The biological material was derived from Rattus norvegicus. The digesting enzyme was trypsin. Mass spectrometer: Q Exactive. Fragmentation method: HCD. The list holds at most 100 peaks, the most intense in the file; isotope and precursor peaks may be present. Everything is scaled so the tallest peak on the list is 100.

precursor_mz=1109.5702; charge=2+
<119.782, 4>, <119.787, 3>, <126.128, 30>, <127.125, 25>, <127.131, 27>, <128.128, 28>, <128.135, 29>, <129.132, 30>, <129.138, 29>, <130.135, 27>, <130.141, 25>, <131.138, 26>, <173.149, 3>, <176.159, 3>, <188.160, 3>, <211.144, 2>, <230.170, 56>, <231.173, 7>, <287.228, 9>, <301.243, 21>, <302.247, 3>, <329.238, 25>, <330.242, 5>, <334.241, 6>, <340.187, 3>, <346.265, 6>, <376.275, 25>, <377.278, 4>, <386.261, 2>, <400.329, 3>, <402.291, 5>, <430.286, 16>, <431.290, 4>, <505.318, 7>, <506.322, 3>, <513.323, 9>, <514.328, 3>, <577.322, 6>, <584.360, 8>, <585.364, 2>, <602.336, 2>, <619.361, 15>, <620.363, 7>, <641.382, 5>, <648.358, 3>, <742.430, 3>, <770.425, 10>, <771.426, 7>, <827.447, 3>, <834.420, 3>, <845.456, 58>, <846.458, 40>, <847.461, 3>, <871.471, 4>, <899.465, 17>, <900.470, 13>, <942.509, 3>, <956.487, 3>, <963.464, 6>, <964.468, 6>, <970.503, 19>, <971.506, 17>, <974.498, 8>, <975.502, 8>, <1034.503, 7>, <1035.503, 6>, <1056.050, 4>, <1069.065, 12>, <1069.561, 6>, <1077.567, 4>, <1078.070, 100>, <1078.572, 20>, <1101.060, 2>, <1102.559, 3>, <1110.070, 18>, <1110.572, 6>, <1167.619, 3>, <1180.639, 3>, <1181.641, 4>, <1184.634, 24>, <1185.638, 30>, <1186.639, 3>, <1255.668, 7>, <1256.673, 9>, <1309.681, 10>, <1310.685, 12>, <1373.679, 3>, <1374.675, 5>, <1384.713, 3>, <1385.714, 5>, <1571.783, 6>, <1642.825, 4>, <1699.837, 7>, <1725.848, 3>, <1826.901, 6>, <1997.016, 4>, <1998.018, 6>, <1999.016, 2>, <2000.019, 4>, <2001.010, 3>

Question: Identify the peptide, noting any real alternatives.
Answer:
  (+229.16)-VTM(+15.99)AGEEAPLEPENEK(+229.16) (confidence 99%)

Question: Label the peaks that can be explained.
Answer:
y1 376.28
y2 505.32
y3 619.36
y5 845.46
y6 974.50
y8 1184.63
y9 1255.67
y10 1384.71
b1 329.24
b2 430.29
b3 577.32
b4 648.36
b6 834.42
b7 963.46
b8 1034.50
b11 1373.68
y3-NH3 602.34
y5-H2O 827.45
y6-H2O 956.49
y8-NH3 1167.62
b3-CH4SO 513.32
b4-CH4SO 584.36
b5-CH4SO 641.38
b6-CH4SO 770.43
b7-CH4SO 899.47
b8-CH4SO 970.50
b10-CH4SO 1180.64
b11-CH4SO 1309.68
a1 301.24
a2 402.29
a4 620.36
parent-CH4SO²⁺ 1077.57
parent-NH3²⁺ 1101.06
int PLE 340.19
cleaved tag 230.17
reporter ion 126.13
reporter ion 127.13
reporter ion 127.13
reporter ion 128.13
reporter ion 128.14
reporter ion 129.13
reporter ion 129.14
reporter ion 130.14
reporter ion 130.14
reporter ion 131.14
cleaved tag M+1 231.17
a1 M+1 302.25
b1 M+1 330.24
y1 M+1 377.28
b2 M+1 431.29
y2 M+1 506.32
b3-CH4SO M+1 514.33
b4-CH4SO M+1 585.36
b6-CH4SO M+1 771.43
y5 M+1 846.46
y5 M+2 847.46
b7-CH4SO M+1 900.47
b7 M+1 964.47
b8-CH4SO M+1 971.51
y6 M+1 975.50
b8 M+1 1035.50
b10-CH4SO M+1 1181.64
y8 M+1 1185.64
y8 M+2 1186.64
y9 M+1 1256.67
b11-CH4SO M+1 1310.69

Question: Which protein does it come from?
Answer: Scaffold attachment factor B2 (Safb2, A0A8I6AJV7), residues 195 to 210.

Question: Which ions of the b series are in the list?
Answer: b1, b2, b3, b4, b6, b7, b8 and b11.